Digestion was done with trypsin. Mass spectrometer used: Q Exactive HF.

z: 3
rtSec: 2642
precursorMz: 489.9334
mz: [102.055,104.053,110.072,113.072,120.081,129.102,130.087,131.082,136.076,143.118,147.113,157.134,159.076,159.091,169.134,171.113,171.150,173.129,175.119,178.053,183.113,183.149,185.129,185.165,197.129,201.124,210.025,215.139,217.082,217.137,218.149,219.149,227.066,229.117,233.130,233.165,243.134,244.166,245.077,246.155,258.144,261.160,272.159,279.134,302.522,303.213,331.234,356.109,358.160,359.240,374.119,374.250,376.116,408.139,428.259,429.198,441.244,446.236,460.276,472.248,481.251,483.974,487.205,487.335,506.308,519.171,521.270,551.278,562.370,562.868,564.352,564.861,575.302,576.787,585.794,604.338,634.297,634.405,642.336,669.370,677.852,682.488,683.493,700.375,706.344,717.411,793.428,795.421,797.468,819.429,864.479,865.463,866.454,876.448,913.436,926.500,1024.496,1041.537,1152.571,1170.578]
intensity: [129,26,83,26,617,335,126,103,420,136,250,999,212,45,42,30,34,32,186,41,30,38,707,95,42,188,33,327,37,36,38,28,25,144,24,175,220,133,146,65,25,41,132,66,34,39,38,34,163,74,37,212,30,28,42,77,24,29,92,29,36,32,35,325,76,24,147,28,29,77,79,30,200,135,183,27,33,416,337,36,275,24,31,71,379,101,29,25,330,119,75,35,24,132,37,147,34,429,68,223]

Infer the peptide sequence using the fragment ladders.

The precursor, m/z 489.9334 with charge state 3+, has neutral mass 1466.778 Da.

The y-ion series, read from the C-terminus, with a start of 19.018 (water plus a proton):
y1 147.113: +128.095 = K
y2 303.213: +156.100 = R
y3 374.250: +71.037 = A
y4 487.335: +113.085 = L/I
y5 634.405: +147.070 = F
y6 797.468: +163.063 = Y
y7 926.500: +129.032 = E
y8 1041.537: +115.037 = D
y9 1170.578: +129.041 = E
Gap from the last y ion to MH+: 297.21 = an open gap

These singly charged ions give only part of the sequence: <gap 297.21>EDEYFLARK. L is written for L/I.

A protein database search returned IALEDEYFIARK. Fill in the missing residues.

Gap 297.21 -> IAL (297.205)
The peptide's calculated mass is 1466.777 Da.

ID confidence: very high
Peaks accounted for:
ion	m/z
y1	147.11
y2	303.21
y3	374.25
y4	487.34
y5	634.41
y6	797.47
y7	926.50
y8	1041.54
y8^2	521.27
y9	1170.58
y9^2	585.79
y10^2	642.34
y11^2	677.85
b2	185.13
y1-H2O	129.10
y1-NH3	130.09
y9-H2O	1152.57
y9-H2O^2	576.79
a2	157.13
int. LE-CO	215.14
int. ED-CO	217.08
int. ED-H2O	227.07
int. FI-CO	233.17
int. LE	243.13
int. ED	245.08
int. FI	261.16
int. EDE-H2O	356.11
int. LED	358.16
int. EDE	374.12
int. DEY	408.14
int. ALED	429.20
int. LEDE	487.21
imm(E)	102.06
imm(F)	120.08
imm(Y)	136.08